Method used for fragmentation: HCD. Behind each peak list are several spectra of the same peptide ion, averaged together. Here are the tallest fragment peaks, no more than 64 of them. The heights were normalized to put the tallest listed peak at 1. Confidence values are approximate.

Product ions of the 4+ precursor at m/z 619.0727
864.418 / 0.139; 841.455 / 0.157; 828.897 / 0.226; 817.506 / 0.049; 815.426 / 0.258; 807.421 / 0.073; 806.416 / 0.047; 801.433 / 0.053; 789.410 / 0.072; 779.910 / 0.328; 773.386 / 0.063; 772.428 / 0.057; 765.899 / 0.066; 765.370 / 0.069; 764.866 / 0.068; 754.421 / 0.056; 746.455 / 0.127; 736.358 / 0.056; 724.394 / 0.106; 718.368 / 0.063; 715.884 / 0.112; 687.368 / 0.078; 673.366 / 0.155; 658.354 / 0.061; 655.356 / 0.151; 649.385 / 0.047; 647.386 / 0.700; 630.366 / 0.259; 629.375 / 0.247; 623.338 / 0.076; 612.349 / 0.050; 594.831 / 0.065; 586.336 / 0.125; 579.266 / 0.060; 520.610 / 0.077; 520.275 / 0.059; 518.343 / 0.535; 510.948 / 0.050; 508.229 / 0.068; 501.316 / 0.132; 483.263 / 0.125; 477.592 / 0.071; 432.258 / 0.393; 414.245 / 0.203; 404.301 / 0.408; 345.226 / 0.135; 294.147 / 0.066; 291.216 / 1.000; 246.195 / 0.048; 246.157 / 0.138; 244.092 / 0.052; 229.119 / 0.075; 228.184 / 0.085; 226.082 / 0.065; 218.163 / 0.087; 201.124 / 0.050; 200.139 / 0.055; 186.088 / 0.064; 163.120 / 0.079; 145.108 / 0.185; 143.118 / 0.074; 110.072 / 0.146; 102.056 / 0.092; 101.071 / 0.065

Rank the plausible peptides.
{"(itraq4)-TVSPGSVS(ph)PIHGQGQAVENLK(itraq4)": "confident, 98%"}

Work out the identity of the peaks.
y1 (291.216), y2 (404.301), y3 (518.343), y4 (647.386), y5 (746.455), b1 (246.157), b2 (345.226), b3 (432.258), b5 (586.336), b6 (673.366), b7 (772.428), b13(2+) (736.358), b14(2+) (764.866), b15(2+) (828.897), b16(2+) (864.418), y3-NH3 (501.316), y4-H2O (629.375), b3-H2O (414.245), b6-H2O (655.356), b7-H2O (754.421), b8-H3PO4 (841.455), b11-H3PO4(2+) (594.831), b12-H3PO4(2+) (623.338), b13-H3PO4(2+) (687.368), b14-H3PO4(2+) (715.884), b15-H3PO4(2+) (779.910), b16-H3PO4(2+) (815.426), a1 (218.163), internal GQ (186.088), internal VE-CO (201.124), internal EN-H2O (226.082), internal VE (229.119), internal EN (244.092), imm. Q (101.071), imm. E (102.056), imm. H (110.072), whole tag (145.108), b14(2+) isotope (765.370)

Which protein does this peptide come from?
Intersectin-2 (Itsn2, Q9Z0R6), residues 836 to 856.

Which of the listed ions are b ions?
b1, b2, b3, b5, b6, b7, b13, b14, b15 and b16.

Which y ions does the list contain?
y1, y2, y3, y4 and y5.

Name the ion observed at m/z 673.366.
What appears at m/z 673.366 is b6, namely the first 6 residues (TVSPGS), charge 1+.